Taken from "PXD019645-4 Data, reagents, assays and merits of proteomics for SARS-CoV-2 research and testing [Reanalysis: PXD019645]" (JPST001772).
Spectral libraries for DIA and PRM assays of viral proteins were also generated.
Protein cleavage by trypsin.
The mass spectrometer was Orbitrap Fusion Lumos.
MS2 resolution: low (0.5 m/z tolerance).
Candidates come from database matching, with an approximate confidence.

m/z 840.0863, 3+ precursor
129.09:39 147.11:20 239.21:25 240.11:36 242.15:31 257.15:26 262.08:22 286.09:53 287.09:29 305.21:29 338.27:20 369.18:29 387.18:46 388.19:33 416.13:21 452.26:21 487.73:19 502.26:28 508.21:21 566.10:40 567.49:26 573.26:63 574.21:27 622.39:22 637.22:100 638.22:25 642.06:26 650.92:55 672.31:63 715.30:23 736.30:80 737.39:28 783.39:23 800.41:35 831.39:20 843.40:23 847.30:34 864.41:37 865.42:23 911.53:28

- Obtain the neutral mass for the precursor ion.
  Neutral mass = 3 × (m/z − 1.00728) = 2517.237 Da.

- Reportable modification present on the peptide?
  Yes. What should be reported: oxidation on M21.

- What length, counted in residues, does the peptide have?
  It contains 24 residues.

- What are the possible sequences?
  DGLTQADKDALDGLLQQVANM[+15.9949]SAK (prob. 99%)

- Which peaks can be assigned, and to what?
  147.11 y1, 305.21 y3, 452.26 y4, 566.10 y5, 637.22 y6, 736.30 y7, 864.41 y8, 286.09 b3, 387.18 b4, 508.21 b10^2, 622.39 b12^2, 650.92 b13^2, 129.09 y1-H2O, 369.18 b4-H2O, 737.39 y7+i, 865.42 y8+i

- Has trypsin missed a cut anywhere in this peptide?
  1, C-terminal to K8.

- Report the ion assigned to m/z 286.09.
  m/z 286.09 is labelled b3, which refers to the first 3 residues (DGL), charge 1+.